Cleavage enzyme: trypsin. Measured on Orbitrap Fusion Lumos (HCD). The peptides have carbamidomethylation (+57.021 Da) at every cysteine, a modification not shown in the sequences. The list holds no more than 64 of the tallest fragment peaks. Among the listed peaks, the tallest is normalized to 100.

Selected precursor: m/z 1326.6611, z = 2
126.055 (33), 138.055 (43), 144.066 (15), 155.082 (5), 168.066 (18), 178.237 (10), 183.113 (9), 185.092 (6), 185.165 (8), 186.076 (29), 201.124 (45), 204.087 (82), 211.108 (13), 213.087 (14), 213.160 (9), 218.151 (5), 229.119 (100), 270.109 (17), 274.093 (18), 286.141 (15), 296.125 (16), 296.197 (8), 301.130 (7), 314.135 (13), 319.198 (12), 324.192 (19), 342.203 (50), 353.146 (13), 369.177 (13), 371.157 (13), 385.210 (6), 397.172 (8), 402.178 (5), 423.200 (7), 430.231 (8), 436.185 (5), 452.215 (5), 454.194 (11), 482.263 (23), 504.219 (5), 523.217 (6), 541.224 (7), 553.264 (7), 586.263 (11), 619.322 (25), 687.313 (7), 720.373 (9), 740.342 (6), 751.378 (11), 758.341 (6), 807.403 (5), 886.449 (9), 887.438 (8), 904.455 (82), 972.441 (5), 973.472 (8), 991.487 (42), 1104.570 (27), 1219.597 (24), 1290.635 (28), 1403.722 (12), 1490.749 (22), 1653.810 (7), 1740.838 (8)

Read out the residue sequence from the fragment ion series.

The precursor ion (m/z 1326.6611, charge 2+) has a neutral mass of 2651.308 Da.

The y series is read from the C-terminus and starts from water plus a proton (19.018):
y2 218.151: +199.133 = a gap (could be A + K, in either order)
y3 319.198: +101.047 = T
y4 482.263: +163.065 = Y
y5 619.322: +137.059 = H
y6 720.373: +101.051 = T
y7 807.403: +87.030 = S
y8 904.455: +97.052 = P
y9 991.487: +87.032 = S
y10 1104.570: +113.083 = L/I
y11 1219.597: +115.027 = D
y12 1290.635: +71.038 = A
y13 1403.722: +113.087 = L/I
y14 1490.749: +87.027 = S
y15 1653.810: +163.061 = Y
y16 1740.838: +87.028 = S
What is left from the last y ion to MH+: 911.48 = a gap that this step does not resolve

b series, N-terminal residue first, counted from a proton (1.007):
b2 229.119: +228.112 = a gap (could be D + L/I, or E + V, or M + P, in either order)
b3 342.203: +113.084 = L/I

b 342.203 plus y 1740.838 differs from the neutral mass plus two protons by 570.28 = a gap that this step does not resolve

These steps get as far as [228.112 Da]L[570.28 Da]SYSLADLSPSTHYT[199.133 Da], leaving the gaps open. Any L could be I.

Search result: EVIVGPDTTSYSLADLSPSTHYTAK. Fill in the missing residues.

228.112: EV, 228.111 by calculation
570.28: VGPDTT, 570.265 by calculation
199.133: AK, 199.132 by calculation
The peptide's calculated mass is 2651.297 Da.

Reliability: 0.99
Labelled peaks:
internal GP: 155.082
internal SP: 185.092
internal VI-CO: 185.165
a2: 201.124
b2-H2O: 211.108
internal PD: 213.087
internal VI: 213.160
y2: 218.151
b2: 229.119
internal GPD: 270.109
internal PST: 286.141
internal PDT-H2O: 296.125
internal HY: 301.130
internal PDT: 314.135
y3: 319.198
b3-H2O: 324.192
b3: 342.203
internal VGPD: 369.177
internal GPDT: 371.157
internal LSPS: 385.210
internal THY: 402.178
internal PSTH: 423.200
y4: 482.263
internal PSTHY: 586.263
y5: 619.322
internal PSTHYT: 687.313
y6: 720.373
y7: 807.403
y8-H2O: 886.449
y8: 904.455
y9-H2O: 973.472
y9: 991.487
y10: 1104.570
y11: 1219.597
y12: 1290.635
y13: 1403.722
y14: 1490.749
y15: 1653.810
y16: 1740.838